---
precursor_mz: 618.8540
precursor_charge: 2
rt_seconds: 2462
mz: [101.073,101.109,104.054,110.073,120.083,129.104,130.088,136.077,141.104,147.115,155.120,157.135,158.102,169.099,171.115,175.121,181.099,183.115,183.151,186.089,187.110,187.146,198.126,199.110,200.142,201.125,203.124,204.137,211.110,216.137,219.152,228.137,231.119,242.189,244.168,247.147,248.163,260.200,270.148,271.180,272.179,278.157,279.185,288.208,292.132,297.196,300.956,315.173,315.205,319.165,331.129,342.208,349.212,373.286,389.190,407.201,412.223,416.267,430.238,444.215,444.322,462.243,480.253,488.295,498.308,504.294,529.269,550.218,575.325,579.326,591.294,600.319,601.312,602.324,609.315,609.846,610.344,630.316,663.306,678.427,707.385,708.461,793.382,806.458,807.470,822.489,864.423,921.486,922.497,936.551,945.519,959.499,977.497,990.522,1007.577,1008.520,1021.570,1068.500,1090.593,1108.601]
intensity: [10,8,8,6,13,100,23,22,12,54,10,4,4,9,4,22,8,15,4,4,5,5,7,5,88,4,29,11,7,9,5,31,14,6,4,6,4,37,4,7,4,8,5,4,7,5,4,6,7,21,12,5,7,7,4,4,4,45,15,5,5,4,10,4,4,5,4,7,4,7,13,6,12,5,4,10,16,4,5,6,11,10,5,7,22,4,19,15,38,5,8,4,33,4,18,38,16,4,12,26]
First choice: KSVN[Deamidated]EAYAILK
How sure: 99%
Close rivals: none in contention
Molecular formula: C56H93N13O18
Error: +14.0 ppm
Matched intensity: 44%
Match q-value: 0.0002
Protein: Large ribosomal subunit protein uL22 (rplV, A0AB35G097)
Organism: Leuconostoc gelidum
Residues the ladder does not order: none
Assigned peaks: 147.115 -> y1, 260.200 -> y2, 373.286 -> y3, 444.322 -> y4, 678.427 -> y6, 807.470 -> y7, 922.497 -> y8, 1021.570 -> y9, 1108.601 -> y10, 216.137 -> b2, 315.205 -> b3, 430.238 -> b4, 630.316 -> b6, 793.382 -> b7, 864.423 -> b8, 977.497 -> b9, 1090.593 -> b10, 129.104 -> y1-18, 130.088 -> y1-17, 242.189 -> y2-18, 198.126 -> b2-18, 199.110 -> b2-17, 297.196 -> b3-18, 412.223 -> b4-18, 959.499 -> b9-18, 480.253 -> b9-18^2+, 101.109 -> a1, 602.324 -> a6, 609.846 -> precursor-18^2+, 610.344 -> precursor-17^2+, 136.077 -> Y immonium

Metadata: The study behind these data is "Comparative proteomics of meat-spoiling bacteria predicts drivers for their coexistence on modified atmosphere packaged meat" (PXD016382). The sample: material: bacterial cells; medium: meat simulation medium; time: exponential growth phase. The digestion used trypsin. Fragment spectra were generated by HCD and measured on Q Exactive HF-X.